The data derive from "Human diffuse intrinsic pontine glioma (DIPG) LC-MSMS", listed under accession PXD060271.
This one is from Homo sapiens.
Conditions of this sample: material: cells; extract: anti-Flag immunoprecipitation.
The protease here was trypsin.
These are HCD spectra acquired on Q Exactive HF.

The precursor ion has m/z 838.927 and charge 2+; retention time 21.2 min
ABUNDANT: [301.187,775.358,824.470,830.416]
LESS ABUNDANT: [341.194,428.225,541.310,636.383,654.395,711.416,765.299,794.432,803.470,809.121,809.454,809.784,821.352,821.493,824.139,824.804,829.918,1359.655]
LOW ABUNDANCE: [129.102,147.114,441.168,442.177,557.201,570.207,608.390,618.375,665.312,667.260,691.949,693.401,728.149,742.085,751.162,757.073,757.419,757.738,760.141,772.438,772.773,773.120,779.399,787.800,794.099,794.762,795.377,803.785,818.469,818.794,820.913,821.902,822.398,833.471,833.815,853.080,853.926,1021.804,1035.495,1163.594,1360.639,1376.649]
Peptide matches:
1) QAGASVKEESSSSKPGK: high, 90%
Chemical formula: C68H117N21O28
Bond coverage: 4 of 16
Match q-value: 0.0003
Residues whose order the peaks leave open: Q1-V6, E8-K14, P15-G16
Ion assignments:
| m/z | ion |
|---|---|
| 129.102 | y1-18 |
| 147.114 | y1 |
| 301.187 | y3 |
| 829.918 | prec-18^2 |
| 830.416 | prec-17^2 |
| 1035.495 | y10 |
| 1163.594 | y11 |
| 1359.655 | b14-17 |
| 1376.649 | b14 |